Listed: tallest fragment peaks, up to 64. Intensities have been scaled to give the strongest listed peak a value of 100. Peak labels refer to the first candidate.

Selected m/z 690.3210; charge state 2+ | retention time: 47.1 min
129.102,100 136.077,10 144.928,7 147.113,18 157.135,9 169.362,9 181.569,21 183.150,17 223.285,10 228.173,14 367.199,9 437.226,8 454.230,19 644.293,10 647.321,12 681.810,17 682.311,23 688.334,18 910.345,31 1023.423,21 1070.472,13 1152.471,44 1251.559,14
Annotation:
* 147.113 = y1 +K
* 367.199 = y3 +GY
* 454.230 = y4 +S
* 688.334 = y6 +SF
* 910.345 = y7 +C[Cysteinyl]
* 1023.423 = y8 +L
* 1152.471 = y9 +E
* 1251.559 = y10 +V
* 228.173 = b2 +KV
* 1070.472 = b9
* 129.102 = y1-18
* 681.810 = precursor-17^2
* 136.077 = immonium Y
* 682.311 = precursor-17^2 M+1
Sequence: KVELC[Cysteinyl]SFSGYK
ID confidence: 0.90
Monoisotopic mass: 1378.6261 Da
Intensity explained: 77%
Cleavages seen: 9 of 10
Observed mass: 1378.627 Da

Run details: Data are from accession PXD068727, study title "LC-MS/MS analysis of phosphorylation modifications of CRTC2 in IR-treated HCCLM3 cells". Species of origin: Homo sapiens. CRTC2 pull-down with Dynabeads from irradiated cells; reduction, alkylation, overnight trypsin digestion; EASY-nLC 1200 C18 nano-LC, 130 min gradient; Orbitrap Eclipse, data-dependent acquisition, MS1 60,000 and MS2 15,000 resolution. The sample: strain: HCCLM3; material: cells; treatment: ionizing irradiation; extract: CRTC2 pull-down, tryptic digest. Proteolytic enzyme: trypsin. The mass spectrometer used was Orbitrap Eclipse, with HCD as the fragmentation method.